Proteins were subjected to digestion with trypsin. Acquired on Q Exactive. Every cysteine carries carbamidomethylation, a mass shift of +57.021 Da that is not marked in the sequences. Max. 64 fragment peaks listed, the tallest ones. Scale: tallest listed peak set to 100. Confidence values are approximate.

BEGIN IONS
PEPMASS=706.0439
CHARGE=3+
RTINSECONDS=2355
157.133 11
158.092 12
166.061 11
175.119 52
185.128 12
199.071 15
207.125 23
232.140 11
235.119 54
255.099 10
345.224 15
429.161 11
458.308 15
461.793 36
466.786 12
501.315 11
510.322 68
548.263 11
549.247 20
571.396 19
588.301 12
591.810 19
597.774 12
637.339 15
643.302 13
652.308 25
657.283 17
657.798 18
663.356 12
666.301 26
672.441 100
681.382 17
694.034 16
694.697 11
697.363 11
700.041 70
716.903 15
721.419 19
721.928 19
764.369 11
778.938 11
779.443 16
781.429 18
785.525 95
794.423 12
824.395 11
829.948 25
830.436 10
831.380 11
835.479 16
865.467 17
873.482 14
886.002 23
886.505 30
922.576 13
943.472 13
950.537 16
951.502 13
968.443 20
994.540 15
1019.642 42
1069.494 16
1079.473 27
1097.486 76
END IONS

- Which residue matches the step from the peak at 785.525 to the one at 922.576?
  The gap equals 137.051 and corresponds to histidine (H), which has a residue mass of 137.059.

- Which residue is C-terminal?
  R, arginine.

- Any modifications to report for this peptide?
  None.

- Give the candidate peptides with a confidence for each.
  ESETLDRHEPHLTLIGLR
Confidence in the match: 99%
Lower-ranked matches: none found

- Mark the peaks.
  672.441	y6
785.525	y7
1097.486	b9
700.041	precursor-H2O^3
510.322	y9^2
235.119	int(PH)
175.119	y1
1019.642	y9
461.793	y8^2
886.505	y15^2 isotope
1079.473	b9-H2O
666.301	b11^2
207.125	int(PH-CO)
886.002	y15^2
968.443	b8
549.247	b9^2
571.396	y5
721.419	y12^2
657.798	b11-NH3^2
950.537	y16^2
1069.494	a9
779.443	y13^2 isotope
835.479	y14^2
345.224	y3
199.071	b2-H2O
458.308	y4
922.576	y8
158.092	y1-NH3
597.774	b10^2
429.161	b4-H2O
764.369	b13-H2O^2
501.315	y9-H2O^2
778.938	y13^2
831.380	b7

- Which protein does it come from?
  Type III pantothenate kinase (coaX, Q0RB90), residues 226 to 243.

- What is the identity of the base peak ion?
  The ion observed at m/z 672.441 is y6. It represents the last 6 residues (TLIGLR), charge 1+.

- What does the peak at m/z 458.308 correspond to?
  At m/z 458.308 the ion is y4, which denotes the last 4 residues (IGLR), charge 1+.